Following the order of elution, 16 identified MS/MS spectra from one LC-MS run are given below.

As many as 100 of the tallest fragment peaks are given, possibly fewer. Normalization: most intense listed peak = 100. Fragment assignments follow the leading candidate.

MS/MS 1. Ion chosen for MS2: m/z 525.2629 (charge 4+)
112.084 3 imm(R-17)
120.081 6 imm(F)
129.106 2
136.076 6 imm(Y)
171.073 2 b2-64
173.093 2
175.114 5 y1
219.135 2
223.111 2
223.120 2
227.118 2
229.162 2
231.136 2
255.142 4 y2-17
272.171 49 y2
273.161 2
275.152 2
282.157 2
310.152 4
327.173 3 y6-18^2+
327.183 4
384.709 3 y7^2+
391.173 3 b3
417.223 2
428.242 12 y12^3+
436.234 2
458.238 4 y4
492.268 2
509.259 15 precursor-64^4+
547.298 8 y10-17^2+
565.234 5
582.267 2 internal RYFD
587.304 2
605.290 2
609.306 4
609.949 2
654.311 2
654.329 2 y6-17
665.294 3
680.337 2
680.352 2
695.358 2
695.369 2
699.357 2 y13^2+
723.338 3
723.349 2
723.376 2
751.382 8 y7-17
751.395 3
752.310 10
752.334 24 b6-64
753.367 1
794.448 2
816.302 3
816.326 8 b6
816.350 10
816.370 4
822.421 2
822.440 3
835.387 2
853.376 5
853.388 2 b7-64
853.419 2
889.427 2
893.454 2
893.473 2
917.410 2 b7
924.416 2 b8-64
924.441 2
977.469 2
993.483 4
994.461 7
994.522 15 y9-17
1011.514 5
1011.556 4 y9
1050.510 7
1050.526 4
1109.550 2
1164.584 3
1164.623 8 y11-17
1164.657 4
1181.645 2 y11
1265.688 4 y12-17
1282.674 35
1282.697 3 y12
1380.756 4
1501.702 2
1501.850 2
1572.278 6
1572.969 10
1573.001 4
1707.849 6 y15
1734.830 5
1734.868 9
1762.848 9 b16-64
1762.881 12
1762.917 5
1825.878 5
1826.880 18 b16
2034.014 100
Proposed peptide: SM[+15.9949]RYFDTAVSRPGRGEPR (confident, 99%)
Precursor mass error: +2.4 ppm; Backbone bonds with an ion: 9 of 17

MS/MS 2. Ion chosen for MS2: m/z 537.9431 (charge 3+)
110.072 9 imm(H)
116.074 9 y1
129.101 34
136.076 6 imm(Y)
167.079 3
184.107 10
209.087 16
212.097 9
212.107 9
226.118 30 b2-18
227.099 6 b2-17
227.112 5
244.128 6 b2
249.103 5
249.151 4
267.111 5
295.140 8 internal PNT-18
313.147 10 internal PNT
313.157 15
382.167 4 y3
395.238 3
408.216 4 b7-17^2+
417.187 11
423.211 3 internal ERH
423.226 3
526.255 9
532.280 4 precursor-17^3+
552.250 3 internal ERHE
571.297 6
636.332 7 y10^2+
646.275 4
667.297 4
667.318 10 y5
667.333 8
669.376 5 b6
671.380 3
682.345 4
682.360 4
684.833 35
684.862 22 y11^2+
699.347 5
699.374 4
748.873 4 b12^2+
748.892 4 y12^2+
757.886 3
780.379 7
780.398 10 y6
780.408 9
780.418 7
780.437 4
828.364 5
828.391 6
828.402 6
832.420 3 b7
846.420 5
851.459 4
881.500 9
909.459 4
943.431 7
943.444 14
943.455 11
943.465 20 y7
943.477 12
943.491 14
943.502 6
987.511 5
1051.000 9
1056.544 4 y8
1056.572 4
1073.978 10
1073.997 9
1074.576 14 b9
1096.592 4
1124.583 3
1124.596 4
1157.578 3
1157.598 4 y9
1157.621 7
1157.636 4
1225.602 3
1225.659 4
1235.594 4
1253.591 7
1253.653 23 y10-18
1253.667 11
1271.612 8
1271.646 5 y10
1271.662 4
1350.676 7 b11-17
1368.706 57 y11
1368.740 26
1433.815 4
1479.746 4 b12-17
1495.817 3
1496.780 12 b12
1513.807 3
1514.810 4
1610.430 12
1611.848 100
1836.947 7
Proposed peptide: DKPNTIYIERHEP (confident, 99%)
Precursor mass error: +1.4 ppm; Backbone bonds with an ion: 11 of 12

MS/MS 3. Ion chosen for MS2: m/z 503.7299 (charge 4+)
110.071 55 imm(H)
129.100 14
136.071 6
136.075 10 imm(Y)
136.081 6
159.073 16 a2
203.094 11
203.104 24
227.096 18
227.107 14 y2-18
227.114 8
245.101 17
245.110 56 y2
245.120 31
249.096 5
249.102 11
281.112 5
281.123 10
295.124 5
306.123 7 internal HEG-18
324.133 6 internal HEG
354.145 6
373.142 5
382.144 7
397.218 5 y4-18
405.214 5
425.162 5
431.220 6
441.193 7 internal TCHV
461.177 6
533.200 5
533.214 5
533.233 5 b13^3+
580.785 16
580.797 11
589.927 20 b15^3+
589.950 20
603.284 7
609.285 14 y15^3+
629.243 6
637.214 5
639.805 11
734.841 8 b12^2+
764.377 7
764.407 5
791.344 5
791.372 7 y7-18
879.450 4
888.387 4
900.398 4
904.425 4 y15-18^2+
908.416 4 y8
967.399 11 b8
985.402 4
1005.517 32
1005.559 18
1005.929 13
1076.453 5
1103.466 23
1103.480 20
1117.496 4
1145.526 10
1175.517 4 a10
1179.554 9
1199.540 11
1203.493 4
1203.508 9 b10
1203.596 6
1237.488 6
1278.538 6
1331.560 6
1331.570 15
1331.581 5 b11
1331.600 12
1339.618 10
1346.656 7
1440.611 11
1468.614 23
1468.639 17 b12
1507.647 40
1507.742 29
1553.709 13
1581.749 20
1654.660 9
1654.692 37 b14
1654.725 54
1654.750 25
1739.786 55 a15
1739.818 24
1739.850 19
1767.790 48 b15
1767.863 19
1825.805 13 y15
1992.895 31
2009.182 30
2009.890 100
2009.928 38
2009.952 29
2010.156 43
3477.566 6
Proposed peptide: GEEQRYTCHVQHEGLPE (confident, 99%)
Precursor mass error: +2.5 ppm; Backbone bonds with an ion: 9 of 16

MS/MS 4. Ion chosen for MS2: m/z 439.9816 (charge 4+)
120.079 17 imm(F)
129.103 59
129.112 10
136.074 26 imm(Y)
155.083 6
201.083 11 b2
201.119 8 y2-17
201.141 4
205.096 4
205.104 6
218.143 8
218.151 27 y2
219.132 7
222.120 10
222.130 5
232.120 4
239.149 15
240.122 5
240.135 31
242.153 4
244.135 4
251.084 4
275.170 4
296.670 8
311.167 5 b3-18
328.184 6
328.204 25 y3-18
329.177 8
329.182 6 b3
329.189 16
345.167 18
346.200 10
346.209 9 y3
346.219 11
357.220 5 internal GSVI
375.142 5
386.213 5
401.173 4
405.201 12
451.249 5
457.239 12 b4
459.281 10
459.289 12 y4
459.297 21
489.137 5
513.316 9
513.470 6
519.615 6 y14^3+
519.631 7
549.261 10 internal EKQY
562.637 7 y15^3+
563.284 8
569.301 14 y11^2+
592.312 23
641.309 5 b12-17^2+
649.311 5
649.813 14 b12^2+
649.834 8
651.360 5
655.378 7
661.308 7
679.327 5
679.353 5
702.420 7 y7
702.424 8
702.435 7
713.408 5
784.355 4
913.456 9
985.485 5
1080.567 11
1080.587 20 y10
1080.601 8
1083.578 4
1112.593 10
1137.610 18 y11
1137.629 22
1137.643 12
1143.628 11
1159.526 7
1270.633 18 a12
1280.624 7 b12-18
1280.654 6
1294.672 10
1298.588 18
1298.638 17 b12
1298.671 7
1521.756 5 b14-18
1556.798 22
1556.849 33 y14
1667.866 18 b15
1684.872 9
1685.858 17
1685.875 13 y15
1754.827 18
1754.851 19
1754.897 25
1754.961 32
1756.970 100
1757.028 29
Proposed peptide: AEKQYGFCKGSVIQKA (confident, 99%)
Precursor mass error: -0.3 ppm; Backbone bonds with an ion: 11 of 15

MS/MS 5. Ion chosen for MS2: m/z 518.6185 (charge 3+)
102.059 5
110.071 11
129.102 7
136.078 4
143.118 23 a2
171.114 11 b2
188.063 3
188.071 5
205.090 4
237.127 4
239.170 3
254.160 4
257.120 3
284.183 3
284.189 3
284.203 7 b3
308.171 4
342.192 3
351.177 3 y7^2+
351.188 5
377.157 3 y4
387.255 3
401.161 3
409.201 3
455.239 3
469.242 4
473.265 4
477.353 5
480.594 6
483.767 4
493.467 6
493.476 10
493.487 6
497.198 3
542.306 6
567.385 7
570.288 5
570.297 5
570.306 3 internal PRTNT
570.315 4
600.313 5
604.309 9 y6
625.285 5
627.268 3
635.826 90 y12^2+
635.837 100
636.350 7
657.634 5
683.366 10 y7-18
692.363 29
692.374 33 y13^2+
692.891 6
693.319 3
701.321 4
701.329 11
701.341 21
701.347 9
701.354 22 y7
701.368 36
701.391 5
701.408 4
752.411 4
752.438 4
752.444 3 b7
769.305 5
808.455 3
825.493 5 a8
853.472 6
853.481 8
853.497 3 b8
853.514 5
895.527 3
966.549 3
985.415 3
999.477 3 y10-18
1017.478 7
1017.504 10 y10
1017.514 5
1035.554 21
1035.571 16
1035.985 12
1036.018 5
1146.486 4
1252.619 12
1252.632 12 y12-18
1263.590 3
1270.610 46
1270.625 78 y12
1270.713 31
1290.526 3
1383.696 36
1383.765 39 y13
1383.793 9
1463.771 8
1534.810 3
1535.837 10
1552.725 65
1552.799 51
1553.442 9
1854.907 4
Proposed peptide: GLLPRTNTPARASEA (confident, 99%)
Precursor mass error: +1.0 ppm; Backbone bonds with an ion: 7 of 14

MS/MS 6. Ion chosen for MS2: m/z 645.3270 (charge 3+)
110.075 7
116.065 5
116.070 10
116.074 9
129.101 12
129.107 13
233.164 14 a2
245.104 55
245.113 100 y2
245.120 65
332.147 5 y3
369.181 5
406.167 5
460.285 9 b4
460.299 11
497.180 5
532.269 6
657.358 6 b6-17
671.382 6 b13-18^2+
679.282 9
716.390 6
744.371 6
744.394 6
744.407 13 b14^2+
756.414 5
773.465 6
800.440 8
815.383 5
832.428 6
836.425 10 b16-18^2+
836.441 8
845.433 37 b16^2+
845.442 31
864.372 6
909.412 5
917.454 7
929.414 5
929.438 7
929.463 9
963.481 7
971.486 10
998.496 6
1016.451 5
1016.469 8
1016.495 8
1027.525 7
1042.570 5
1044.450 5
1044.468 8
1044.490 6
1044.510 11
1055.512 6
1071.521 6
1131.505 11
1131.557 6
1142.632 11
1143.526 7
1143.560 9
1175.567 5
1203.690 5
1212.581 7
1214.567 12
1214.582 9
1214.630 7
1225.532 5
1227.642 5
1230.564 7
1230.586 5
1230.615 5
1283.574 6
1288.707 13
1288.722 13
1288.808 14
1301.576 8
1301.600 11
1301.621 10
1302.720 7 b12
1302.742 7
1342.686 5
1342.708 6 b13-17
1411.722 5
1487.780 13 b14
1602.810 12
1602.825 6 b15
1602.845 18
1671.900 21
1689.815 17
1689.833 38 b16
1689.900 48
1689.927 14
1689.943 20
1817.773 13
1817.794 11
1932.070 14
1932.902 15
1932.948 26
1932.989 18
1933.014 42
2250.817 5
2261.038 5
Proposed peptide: FLKAVDTNRASVGQDSPE (fairly confident, 90%)
Precursor mass error: +2.6 ppm; Backbone bonds with an ion: 5 of 17

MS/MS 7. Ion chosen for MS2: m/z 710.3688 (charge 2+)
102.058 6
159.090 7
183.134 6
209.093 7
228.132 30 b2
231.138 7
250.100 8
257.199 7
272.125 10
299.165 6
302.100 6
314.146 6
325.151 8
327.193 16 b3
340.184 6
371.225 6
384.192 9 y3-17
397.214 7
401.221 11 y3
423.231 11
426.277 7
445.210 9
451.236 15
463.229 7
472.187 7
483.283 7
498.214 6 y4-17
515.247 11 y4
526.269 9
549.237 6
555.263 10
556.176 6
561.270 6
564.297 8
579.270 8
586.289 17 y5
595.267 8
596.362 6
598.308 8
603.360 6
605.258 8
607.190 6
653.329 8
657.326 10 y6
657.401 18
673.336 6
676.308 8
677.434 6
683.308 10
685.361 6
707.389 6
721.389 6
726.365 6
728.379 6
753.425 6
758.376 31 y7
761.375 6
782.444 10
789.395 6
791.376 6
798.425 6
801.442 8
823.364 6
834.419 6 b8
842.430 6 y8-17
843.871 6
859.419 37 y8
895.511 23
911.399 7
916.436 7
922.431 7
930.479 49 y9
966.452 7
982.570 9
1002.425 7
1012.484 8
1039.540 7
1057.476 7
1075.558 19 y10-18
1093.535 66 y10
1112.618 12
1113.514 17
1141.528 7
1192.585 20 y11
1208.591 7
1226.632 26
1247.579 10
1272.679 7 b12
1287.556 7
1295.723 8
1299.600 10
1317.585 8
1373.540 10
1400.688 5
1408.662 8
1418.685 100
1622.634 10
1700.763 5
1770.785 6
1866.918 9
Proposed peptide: INVYATTAANPRE (confident, 99%)
Precursor mass error: +5.4 ppm; Backbone bonds with an ion: 10 of 12

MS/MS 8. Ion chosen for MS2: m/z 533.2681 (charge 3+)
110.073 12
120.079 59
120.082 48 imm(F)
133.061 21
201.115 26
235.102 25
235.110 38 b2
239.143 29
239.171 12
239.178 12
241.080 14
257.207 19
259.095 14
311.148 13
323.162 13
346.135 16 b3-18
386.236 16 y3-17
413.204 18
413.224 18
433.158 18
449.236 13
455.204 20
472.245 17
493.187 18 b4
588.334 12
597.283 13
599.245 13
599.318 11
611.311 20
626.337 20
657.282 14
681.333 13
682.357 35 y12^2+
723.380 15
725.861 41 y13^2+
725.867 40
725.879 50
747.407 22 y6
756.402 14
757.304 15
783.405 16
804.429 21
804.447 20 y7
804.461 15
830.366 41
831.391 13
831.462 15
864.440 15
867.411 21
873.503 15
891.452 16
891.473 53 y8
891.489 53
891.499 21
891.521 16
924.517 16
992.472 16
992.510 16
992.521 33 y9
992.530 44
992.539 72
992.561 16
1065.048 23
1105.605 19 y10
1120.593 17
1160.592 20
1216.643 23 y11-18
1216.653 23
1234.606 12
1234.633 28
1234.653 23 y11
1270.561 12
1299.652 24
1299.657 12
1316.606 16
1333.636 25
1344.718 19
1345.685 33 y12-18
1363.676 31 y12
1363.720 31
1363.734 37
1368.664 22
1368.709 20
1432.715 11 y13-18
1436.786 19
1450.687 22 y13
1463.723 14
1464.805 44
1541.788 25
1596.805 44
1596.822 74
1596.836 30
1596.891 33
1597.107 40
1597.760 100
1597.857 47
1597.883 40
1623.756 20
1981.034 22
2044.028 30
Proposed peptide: FSEEITSGCQLQKK (confident, 99%)
Precursor mass error: +0.4 ppm; Backbone bonds with an ion: 8 of 13

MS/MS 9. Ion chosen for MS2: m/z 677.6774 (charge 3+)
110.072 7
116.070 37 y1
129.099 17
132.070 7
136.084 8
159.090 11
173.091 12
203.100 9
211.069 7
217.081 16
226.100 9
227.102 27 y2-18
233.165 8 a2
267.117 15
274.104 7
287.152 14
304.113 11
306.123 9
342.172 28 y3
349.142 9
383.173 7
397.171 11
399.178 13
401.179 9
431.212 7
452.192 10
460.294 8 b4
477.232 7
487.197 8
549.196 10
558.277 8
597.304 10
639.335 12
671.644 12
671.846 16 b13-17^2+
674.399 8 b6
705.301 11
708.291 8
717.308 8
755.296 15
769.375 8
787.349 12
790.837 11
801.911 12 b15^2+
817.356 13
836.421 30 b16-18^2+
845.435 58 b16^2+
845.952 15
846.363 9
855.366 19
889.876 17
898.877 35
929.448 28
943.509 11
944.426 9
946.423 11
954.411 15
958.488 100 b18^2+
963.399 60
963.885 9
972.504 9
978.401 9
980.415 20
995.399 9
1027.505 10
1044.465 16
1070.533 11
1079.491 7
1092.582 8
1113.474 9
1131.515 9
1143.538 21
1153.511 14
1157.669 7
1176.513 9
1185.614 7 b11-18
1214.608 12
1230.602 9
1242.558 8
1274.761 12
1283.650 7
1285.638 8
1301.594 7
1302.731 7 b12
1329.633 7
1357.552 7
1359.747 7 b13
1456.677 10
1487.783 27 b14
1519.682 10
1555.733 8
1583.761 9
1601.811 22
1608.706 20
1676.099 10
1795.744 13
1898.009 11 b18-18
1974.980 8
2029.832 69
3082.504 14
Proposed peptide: FLKAVDTNRASVGQDSPEP (fairly confident, 90%)
Precursor mass error: +1.7 ppm; Backbone bonds with an ion: 8 of 18

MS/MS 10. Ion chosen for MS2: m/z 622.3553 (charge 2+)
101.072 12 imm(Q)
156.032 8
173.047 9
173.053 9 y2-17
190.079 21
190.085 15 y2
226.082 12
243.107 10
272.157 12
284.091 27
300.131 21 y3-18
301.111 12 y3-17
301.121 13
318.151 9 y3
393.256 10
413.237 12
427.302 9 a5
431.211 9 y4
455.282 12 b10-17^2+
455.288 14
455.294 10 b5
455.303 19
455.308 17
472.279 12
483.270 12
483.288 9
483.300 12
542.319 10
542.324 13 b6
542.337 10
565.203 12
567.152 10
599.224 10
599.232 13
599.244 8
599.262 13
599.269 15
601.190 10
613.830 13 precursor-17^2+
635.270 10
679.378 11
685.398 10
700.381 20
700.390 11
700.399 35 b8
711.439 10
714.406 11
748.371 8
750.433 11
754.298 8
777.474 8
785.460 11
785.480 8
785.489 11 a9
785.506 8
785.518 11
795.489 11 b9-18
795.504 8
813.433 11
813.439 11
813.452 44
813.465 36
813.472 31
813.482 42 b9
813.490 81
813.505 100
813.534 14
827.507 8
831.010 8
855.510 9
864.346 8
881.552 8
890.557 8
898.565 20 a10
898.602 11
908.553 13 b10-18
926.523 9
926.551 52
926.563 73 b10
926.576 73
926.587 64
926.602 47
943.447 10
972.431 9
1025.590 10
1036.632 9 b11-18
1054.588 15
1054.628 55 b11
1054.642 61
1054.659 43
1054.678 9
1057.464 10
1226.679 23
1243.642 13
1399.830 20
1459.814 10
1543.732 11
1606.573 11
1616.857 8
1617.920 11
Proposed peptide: KAGVVSTGLIQNG (confident, 99%)
Precursor mass error: +2.3 ppm; Backbone bonds with an ion: 6 of 12

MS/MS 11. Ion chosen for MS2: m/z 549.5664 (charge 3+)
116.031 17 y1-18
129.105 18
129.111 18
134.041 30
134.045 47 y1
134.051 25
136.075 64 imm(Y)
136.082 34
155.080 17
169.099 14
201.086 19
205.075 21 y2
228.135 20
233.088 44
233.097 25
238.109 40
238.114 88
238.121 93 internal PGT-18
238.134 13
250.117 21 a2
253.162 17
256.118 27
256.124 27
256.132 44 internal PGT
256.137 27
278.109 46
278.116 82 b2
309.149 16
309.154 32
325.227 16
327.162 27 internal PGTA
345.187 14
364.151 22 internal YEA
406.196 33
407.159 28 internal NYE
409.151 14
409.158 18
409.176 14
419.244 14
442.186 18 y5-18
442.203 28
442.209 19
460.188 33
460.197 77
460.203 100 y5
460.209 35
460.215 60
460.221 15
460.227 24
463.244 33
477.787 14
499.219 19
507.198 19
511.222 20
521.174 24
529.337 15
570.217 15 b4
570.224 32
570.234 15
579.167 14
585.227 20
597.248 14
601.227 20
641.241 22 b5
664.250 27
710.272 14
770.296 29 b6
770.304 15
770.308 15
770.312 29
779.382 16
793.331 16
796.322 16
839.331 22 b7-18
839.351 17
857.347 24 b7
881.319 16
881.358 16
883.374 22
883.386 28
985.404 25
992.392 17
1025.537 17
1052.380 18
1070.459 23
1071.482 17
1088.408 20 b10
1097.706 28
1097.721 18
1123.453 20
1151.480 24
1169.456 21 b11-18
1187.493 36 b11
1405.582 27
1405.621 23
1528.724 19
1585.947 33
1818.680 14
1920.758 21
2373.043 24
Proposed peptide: YNYEAESSSGVPGTAD (confident, 99%)
Precursor mass error: +1.8 ppm; Backbone bonds with an ion: 9 of 15

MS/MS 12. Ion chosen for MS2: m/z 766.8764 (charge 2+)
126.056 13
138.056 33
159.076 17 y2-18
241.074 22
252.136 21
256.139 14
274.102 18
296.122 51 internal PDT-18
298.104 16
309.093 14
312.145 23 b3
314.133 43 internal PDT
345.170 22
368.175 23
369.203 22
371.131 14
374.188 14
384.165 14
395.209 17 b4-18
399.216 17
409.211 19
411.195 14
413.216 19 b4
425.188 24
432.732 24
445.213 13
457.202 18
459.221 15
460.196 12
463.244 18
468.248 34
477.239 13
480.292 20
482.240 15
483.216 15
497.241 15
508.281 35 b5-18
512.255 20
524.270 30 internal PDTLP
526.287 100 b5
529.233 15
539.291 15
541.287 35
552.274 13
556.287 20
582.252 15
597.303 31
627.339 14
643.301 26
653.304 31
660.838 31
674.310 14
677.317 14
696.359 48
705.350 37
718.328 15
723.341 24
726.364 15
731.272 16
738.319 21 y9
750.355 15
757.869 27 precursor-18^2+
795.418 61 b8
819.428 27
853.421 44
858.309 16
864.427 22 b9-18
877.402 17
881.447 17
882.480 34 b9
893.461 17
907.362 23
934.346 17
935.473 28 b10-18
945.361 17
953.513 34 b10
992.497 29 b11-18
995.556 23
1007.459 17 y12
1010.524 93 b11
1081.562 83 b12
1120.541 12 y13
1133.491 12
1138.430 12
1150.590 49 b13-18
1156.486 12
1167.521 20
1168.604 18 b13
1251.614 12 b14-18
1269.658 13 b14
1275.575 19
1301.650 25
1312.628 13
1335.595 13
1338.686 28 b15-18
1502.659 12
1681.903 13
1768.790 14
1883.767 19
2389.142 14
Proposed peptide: VPDTLPTASAGASTSAS (confident, 99%)
Precursor mass error: +1.1 ppm; Backbone bonds with an ion: 10 of 16

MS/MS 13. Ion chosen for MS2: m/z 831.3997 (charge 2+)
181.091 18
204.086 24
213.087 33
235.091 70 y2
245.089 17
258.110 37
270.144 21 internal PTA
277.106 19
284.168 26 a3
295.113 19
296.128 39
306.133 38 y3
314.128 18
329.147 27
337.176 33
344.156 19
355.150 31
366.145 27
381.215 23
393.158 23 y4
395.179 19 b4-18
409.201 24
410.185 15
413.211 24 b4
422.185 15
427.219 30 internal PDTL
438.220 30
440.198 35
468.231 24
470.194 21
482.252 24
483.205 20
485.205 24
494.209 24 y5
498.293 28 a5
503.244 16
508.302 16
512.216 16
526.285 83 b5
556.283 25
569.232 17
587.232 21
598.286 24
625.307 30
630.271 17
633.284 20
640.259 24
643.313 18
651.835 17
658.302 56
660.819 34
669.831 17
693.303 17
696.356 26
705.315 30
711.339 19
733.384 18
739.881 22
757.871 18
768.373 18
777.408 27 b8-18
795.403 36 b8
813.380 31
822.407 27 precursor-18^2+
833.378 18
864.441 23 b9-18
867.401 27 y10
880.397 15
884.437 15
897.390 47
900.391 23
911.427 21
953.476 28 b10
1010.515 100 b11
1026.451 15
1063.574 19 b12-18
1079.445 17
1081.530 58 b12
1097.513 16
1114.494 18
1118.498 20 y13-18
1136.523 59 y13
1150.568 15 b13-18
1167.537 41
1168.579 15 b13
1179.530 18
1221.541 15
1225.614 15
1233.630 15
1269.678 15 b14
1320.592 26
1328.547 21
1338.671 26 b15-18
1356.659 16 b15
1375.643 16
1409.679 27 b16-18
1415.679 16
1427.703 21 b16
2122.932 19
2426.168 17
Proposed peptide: VPDTLPTASAGASTSASE (confident, 99%)
Precursor mass error: +3.4 ppm; Backbone bonds with an ion: 10 of 17

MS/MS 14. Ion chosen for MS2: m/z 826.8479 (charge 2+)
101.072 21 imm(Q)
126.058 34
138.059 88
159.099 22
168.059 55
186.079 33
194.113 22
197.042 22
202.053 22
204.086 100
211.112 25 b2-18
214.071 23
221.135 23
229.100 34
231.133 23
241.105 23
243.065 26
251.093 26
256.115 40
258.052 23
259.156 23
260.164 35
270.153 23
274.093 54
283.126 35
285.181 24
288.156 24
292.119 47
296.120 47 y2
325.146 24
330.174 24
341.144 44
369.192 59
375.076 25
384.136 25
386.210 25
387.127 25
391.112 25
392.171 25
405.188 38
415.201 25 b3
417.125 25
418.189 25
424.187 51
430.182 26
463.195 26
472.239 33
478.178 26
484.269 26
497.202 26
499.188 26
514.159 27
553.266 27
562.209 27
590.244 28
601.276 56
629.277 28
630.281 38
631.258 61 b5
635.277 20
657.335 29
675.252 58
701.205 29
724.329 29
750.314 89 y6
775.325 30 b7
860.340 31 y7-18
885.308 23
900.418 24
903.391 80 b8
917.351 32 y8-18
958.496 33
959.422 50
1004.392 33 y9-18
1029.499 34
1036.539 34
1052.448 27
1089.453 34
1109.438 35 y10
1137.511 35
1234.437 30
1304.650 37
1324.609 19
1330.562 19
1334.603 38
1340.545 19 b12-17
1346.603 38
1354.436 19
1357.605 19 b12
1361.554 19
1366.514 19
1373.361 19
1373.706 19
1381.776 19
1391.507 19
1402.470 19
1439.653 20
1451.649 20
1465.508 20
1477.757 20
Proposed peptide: VEWESSGQPENNYN (fairly confident, 90%)
Precursor mass error: +3.8 ppm; Backbone bonds with an ion: 6 of 13

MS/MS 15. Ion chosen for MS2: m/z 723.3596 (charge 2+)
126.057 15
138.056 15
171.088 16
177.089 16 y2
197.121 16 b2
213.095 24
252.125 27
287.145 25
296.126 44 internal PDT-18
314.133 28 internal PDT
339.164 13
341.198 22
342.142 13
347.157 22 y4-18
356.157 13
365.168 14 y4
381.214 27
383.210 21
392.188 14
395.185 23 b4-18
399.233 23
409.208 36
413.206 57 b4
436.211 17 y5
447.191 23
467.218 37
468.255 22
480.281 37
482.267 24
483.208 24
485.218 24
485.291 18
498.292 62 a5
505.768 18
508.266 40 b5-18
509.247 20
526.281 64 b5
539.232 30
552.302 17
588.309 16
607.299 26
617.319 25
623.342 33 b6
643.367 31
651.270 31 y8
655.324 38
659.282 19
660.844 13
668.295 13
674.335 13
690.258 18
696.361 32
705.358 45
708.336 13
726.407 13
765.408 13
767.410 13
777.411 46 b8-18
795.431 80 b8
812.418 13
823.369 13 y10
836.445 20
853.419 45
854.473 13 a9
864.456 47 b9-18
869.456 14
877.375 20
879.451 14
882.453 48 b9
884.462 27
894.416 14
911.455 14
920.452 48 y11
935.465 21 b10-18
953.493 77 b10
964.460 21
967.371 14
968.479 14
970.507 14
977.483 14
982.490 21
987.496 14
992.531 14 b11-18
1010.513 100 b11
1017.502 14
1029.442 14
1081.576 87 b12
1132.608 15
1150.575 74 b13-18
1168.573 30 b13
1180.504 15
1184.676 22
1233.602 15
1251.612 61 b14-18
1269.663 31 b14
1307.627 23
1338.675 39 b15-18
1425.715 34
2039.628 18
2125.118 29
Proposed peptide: VPDTLPTASAGASTSA (confident, 99%)
Precursor mass error: +0.1 ppm; Backbone bonds with an ion: 11 of 15

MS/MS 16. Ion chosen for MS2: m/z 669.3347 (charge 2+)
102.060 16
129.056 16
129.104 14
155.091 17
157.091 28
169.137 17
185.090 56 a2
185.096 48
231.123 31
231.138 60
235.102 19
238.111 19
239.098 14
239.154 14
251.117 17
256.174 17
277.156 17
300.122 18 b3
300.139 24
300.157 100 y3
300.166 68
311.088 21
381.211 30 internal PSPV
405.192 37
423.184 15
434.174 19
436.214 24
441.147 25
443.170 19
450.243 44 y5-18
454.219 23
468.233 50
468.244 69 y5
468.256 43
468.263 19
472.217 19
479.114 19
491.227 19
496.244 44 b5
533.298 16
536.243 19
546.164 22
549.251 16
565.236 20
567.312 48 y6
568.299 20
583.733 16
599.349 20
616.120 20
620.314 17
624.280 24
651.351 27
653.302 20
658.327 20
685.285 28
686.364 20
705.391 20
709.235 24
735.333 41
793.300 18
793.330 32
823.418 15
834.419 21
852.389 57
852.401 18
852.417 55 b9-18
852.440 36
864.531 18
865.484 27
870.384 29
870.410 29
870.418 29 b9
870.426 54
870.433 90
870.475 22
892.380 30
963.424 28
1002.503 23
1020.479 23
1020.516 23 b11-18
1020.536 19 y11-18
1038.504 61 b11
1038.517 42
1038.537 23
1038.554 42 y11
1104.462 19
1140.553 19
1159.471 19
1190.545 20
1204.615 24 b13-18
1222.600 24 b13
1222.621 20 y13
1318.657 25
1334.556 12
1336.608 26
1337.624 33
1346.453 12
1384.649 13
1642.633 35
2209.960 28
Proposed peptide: DPSPVSSTVPAPSP (confident, 99%)
Precursor mass error: +2.8 ppm; Backbone bonds with an ion: 7 of 13

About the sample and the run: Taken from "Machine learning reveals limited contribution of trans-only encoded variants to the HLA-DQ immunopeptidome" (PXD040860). The analysed material came from Homo sapiens. Sample details: run type: fraction series; strain: IHW09052; material: HLA-homozygous B lymphoblastoid cells; medium: RPMI with 15% fetal bovine serum and sodium pyruvate; extract: HLA-DQ-bound peptides (SPVL3 antibody affinity eluate); fraction: RP-HPLC fraction 18. No protease was used to prepare these peptides. The experiment used TripleTOF 5600 as its mass spectrometer.